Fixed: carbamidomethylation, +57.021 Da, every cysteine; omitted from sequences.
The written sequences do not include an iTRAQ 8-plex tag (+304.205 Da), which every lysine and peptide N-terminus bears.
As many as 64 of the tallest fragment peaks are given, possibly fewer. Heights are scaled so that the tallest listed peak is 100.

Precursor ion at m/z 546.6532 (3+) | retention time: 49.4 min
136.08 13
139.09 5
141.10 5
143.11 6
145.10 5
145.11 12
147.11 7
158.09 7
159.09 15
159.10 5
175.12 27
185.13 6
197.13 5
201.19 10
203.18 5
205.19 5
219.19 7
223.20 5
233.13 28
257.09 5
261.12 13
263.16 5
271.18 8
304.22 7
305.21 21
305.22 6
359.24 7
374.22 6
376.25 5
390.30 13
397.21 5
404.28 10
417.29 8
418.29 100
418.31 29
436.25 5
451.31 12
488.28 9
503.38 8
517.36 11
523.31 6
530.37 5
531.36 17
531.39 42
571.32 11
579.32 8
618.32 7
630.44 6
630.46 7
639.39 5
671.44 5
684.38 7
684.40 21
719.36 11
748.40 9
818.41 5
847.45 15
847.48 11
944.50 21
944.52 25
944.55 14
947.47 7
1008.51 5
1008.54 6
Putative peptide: LLVPYLM[+15.9949]EAIR (confidence 99%)
Elemental formula: C69[13C]7H128N17[15N]O19S | Intensity explained: 41% | Backbone bonds with an ion: 7 of 10 | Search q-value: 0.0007 | Taxon: Felis catus | Precursor neutral mass: 1636.938 Da | Order taken from the database: P4-Y5, L6-M7, A9-I10
Marked peaks: 418.29 is b1, 531.39 is b2, 175.12 is y1, 944.52 is y8-64, 684.40 is y6-64, 390.30 is a1, 136.08 is immonium Y, 571.32 is y5-64, 488.28 is y4, 748.40 is y6, 503.38 is a2, 271.18 is y2-17, 359.24 is y3, 158.09 is y1-17, 630.44 is b3, 1008.51 is y8

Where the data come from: This sample is of Felis catus origin. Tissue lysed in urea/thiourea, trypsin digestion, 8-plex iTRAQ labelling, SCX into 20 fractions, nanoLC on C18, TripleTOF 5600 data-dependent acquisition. Recorded for this sample: time: 7 days post-infection. Proteins were cut into peptides with trypsin. MS used: TripleTOF 5600.